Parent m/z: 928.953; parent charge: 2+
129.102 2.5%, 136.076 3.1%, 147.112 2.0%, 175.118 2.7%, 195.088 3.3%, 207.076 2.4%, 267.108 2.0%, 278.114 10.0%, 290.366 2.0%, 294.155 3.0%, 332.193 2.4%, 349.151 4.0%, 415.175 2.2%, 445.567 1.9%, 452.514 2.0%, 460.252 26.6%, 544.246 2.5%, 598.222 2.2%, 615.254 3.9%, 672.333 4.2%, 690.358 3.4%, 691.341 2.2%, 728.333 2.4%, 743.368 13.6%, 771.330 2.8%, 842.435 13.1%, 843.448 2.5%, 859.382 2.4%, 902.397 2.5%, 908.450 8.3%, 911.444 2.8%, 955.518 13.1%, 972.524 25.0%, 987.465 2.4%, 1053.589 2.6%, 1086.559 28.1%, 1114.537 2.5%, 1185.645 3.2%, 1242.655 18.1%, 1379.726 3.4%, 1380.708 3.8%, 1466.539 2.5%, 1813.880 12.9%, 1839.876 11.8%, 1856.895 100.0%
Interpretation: [Carbamyl]-YAAEHGVMIVAPDTSPR (good, 85%); else other (speculative, 15%)
Monoisotopic mass: 1855.8887 Da
Cleavages seen: 13 of 16
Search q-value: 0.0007
From protein: S-formylglutathione hydrolase (NEMVEDRAFT_v1g243067, A7S5U3)
Location: 70-86
Observed mass: 1855.891 Da
Residues the ladder does not order: P12-D13, T14-P16
Peak labels:
  136.076 immonium Y
  175.118 y1
  195.088 internal HG
  207.076 b1
  267.108 internal EH
  278.114 b2
  294.155 internal HGV
  349.151 b3
  460.252 y4
  615.254 b5
  672.333 y6
  690.358 y13++
  743.368 y7
  771.330 b7
  842.435 y8
  902.397 b8
  955.518 y9
  1086.559 y10
  1114.537 b10
  1185.645 y11
  1242.655 y12
  1379.726 y13
  1856.895 precursor

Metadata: Sample organism: Nematostella vectensis. Cleaved with trypsin. Instrument: Q Exactive. Multiply charged fragments may be listed at their singly charged m/z, since the data were charge-deconvoluted.